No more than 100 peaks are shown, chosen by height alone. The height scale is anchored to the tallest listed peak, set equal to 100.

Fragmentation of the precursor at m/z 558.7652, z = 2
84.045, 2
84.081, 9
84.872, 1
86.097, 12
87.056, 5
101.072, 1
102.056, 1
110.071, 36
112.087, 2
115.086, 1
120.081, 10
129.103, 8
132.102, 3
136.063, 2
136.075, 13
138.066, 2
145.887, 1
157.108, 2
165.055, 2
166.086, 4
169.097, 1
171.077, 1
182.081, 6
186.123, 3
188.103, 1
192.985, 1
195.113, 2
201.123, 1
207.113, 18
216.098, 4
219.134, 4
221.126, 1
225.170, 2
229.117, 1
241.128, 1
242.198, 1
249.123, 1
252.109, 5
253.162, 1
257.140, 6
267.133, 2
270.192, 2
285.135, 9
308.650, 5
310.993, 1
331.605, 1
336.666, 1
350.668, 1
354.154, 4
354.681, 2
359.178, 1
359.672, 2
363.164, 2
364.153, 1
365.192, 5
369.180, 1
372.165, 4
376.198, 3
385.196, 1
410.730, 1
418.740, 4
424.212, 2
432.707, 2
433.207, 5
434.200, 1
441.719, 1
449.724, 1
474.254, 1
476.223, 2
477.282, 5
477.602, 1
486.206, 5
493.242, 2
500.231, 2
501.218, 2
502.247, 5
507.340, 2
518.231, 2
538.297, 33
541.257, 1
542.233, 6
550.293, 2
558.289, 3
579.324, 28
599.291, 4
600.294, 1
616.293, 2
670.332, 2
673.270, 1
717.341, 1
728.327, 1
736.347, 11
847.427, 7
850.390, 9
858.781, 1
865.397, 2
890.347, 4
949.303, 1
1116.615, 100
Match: SFHNIHNTF
Confidence in the match: 99%
Lower-ranked matches: none
Modified residues: none
Chemical formula: C51H69N15O14
Explained intensity: 30%
Bonds covered: 6 of 8
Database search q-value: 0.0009
Source protein: Mitotic checkpoint protein BUB3 (BUB3, O43684)
Protein's organism: Homo sapiens
Neutral mass: 1115.516 Da
Order not shown by the fragments: S1-H3
Labelled peaks:
86.097 immonium L/I
87.056 immonium N
110.071 immonium H
120.081 immonium F
166.086 y1
207.113 a2
249.123 y2-H2O
267.133 y2
354.154 b3-H2O
359.672 b6-H2O^2
363.164 y3-H2O
364.153 y3-NH3
365.192 HNI internal
372.165 b3
432.707 y7-H2O^2
476.223 b8^2
486.206 b4
502.247 HNIH internal
518.231 y4
599.291 b5
600.294 b5 13C
728.327 y6-NH3
736.347 b6
850.390 b7
865.397 y7-NH3

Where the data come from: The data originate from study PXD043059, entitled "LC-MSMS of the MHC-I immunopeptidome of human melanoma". Sampled organism(s): Homo sapiens. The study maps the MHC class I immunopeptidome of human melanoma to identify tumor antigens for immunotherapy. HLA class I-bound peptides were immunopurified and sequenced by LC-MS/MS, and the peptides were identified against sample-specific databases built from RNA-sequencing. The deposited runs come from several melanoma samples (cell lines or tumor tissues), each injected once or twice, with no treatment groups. Experimental condition: extract: MHC class I immunoprecipitated peptides. The peptides were analyzed without enzymatic digestion. Data were collected on orbitrap.